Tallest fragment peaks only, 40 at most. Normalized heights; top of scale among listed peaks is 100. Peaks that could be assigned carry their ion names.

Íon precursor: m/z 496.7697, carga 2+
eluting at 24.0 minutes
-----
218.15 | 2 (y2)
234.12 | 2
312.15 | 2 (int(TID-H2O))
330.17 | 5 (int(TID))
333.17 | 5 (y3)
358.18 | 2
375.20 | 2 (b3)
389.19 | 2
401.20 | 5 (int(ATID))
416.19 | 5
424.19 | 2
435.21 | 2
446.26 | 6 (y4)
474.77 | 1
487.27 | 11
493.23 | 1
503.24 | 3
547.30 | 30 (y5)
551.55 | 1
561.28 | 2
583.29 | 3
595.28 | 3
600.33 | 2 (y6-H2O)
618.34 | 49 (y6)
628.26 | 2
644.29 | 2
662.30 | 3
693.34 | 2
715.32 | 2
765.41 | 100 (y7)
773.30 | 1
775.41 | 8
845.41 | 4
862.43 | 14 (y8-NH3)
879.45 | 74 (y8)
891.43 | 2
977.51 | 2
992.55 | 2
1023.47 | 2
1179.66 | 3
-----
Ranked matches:
1. INFATIDAK | 99%
Formula: C45H73N11O14
Share of listed intensity explained: 80%
Backbone bonds with an ion: 7 of 8
Species: Periconia digitata
Precursor neutral mass: 991.525 Da
Order not shown by the fragments: A8-K9

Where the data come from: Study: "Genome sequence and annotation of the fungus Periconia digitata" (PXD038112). Species: Periconia digitata. Recorded for this sample: strain: Y3 (CNCM I-4278); material: mycelium. Peptides were produced with trypsin as the protease. The instrument in this experiment was timsTOF Pro.